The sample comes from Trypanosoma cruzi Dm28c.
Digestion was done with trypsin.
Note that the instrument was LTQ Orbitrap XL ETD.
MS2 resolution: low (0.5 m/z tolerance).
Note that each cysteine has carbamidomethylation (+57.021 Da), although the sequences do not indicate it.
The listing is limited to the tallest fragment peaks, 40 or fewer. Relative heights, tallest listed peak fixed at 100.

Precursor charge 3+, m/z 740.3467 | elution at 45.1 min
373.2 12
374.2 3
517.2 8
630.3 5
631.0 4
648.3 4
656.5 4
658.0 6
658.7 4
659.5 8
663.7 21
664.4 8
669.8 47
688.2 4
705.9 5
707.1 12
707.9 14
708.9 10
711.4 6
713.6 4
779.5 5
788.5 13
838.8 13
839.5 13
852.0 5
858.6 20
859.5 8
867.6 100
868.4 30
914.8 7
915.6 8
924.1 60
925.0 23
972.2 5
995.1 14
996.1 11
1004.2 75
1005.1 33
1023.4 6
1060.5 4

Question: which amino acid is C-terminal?
The residue is arginine (R).

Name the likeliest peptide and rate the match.
VLCLGTCVGHVEM(ox)TEDQVR (99%)

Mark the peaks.
373.2 (b3+) | 517.2 (y4+) | 630.3 (y10++) | 658.7 (y11++) | 663.7 (b12++ or y17-H2O+++) | 669.8 (y17+++) | 788.5 (y13++) | 838.8 (y14++) | 852.0 (b15++) | 858.6 (y15-H2O++) | 867.6 (y15++) | 924.1 (y16++) | 995.1 (y17-H2O++) | 1004.2 (y17++) | 1023.4 (y8+) | 1060.5 (y18++)

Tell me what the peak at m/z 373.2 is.
m/z 373.2 is assigned as b3+, that is, the first 3 residues (VLC), charge 1+.

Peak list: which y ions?
y4, y8, y10, y11, y13, y14, y15, y16, y17 and y18.

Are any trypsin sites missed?
It has none.

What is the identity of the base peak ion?
The peak at m/z 867.6 is y15++: the last 15 residues (GTCVGHVEMTEDQVR), charge 2+.